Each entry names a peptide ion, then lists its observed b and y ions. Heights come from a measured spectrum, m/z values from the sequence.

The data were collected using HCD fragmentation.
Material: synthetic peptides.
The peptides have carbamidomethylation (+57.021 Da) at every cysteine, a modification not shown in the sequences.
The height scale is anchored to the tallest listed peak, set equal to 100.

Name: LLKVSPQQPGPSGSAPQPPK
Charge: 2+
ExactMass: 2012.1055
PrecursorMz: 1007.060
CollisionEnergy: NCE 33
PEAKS
(147.113 3%) [y1]|(227.175 3%) [b2]|(244.166 14%) [y2]|(341.218 100%) [y3]|(355.270 8%) [b3]|(454.339 28%) [b4]|
(541.371 25%) [b5]|(566.330 18%) [y5]|(637.367 6%) [y6]|(724.399 3%) [y7]|(736.878 6%) [y15++]|(766.482 4%) [b7]|
(780.394 9%) [y16++]|(781.420 5%) [y8]|(885.481 3%) [b18++]|(893.976 11%) [y18++]|(894.541 22%) [b8]|(965.505 8%) [y10]|
(1022.527 7%) [y11]|(1048.615 3%) [b10]|(1119.579 67%) [y12]|(1232.700 1%) [b12]|(1247.638 3%) [y13]|(1375.696 2%) [y14]|
(1376.753 1%) [b14]|(1447.790 5%) [b15]|(1472.749 29%) [y15]|(1559.781 10%) [y16]|(1658.850 3%) [y17]|(1672.902 9%) [b17]

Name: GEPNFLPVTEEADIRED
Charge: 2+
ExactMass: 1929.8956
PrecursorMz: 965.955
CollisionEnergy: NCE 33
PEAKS
(187.071 2%) [b2]|(284.124 1%) [b3]|(398.167 2%) [b4]|(419.188 3%) [y3]|(532.273 27%) [y4]|(545.235 9%) [b5]|
(637.299 3%) [y11++]|(647.299 3%) [y5]|(658.320 7%) [b6]|(718.337 4%) [y6]|(847.379 5%) [y7]|(872.923 2%) [y15++]|
(976.422 3%) [y8]|(1077.469 10%) [y9]|(1176.538 3%) [y10]|(1273.591 100%) [y11]|(1386.675 13%) [y12]|(1533.743 4%) [y13]

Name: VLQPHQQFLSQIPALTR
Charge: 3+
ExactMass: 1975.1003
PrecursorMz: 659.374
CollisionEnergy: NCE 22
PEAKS
(213.160 6%) [b2]|(279.174 20%) [y5++]|(335.716 3%) [y6++]|(341.218 6%) [b3]|(399.745 1%) [y7++]|(416.227 2%) [b7++]|
(443.261 4%) [y8++]|(460.288 2%) [y4]|(489.761 9%) [b8++]|(546.303 10%) [b9++]|(557.341 100%) [y5]|(589.819 8%) [b10++]|
(653.849 38%) [b11++]|(670.425 13%) [y6]|(701.396 3%) [y12++]|(710.391 36%) [b12++]|(769.926 4%) [y13++]|(798.483 8%) [y7]|
(818.452 19%) [y14++]|(831.447 2%) [b7]|(882.481 15%) [y15++]|(885.515 18%) [y8]|(939.023 2%) [y16++]|(978.516 7%) [b8]|
(998.599 3%) [y9]|(1091.600 9%) [b9]|(1178.632 2%) [b10]|(1306.690 6%) [b11]|(1419.774 6%) [b12]

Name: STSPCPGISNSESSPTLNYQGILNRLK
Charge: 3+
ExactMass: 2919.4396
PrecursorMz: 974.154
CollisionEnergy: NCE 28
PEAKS
(147.113 6%) [y1]|(189.087 7%) [b2]|(260.197 4%) [y2]|(373.172 5%) [b4]|(407.269 3%) [y7++]|(416.298 6%) [y3]|
(471.298 2%) [y8++]|(530.341 16%) [y4]|(533.202 13%) [b5]|(552.830 6%) [y9++]|(609.851 7%) [y10++]|(630.255 2%) [b6]|
(643.425 30%) [y5]|(666.393 5%) [y11++]|(687.277 2%) [b7]|(716.917 1%) [y12++]|(756.509 6%) [y6]|(765.444 20%) [y13++]|
(808.960 6%) [y14++]|(813.531 39%) [y7]|(916.997 4%) [y16++]|(941.589 23%) [y8]|(960.513 8%) [y17++]|(1001.436 2%) [b10]|
(1017.534 7%) [y18++]|(1061.050 36%) [y19++]|(1104.652 15%) [y9]|(1117.592 4%) [y20++]|(1146.103 10%) [y21++]|(1194.630 100%) [y22++]|
(1218.695 23%) [y10]|(1274.645 4%) [y23++]|(1323.171 10%) [y24++]|(1331.779 6%) [y11]|(1366.687 3%) [y25++]|(1432.827 4%) [y12]|
(1529.880 19%) [y13]|(1616.912 4%) [y14]|(1703.944 5%) [y15]